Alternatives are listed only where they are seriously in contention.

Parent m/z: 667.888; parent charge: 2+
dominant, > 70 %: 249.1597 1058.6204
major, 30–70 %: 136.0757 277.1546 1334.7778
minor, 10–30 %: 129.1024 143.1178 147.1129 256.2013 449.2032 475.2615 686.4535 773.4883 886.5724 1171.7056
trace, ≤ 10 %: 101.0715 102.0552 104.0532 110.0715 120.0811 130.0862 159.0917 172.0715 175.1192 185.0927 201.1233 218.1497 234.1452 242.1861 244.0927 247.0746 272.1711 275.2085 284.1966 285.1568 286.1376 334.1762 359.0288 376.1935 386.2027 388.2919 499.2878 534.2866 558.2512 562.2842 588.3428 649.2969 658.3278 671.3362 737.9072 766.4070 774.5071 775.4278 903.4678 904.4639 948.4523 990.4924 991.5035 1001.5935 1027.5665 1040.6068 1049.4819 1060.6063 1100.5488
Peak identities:
y1	147.1129
y2	275.2085
y3	388.2919
y7	686.4535
y8	773.4883
y9	886.5724
y10	1001.5935
y11	1058.6204
y12	1171.7056
b2	277.1546
b3	334.1762
b4	449.2032
b5	562.2842
y1-H2O	129.1024
y1-NH3	130.0862
y11-H2O	1040.6068
a2	249.1597
internal-LS	201.1233
internal-LK	242.1861
internal-LGD	286.1376
immonium Y	136.0757
Rank 1: YLGDLSGGAILKK, probability 0.99
Modifications: none; Cleavages seen: 9 of 12; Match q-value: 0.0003; Protein match: heme oxygenase (biliverdin-producing) (NEMVEDRAFT_v1g25425, A7SFB7); Position in protein: 125-137; Protein's organism: Nematostella vectensis; Measured neutral mass: 1333.761 Da

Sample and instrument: Sample organism: Nematostella vectensis. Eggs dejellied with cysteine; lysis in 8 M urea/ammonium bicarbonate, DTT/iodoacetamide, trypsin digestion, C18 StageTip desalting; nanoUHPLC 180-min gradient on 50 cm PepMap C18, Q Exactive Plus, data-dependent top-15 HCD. The enzyme used for digestion was trypsin. These are deconvoluted peaks, so an ion of higher charge, the precursor included, can appear at its 1+ m/z.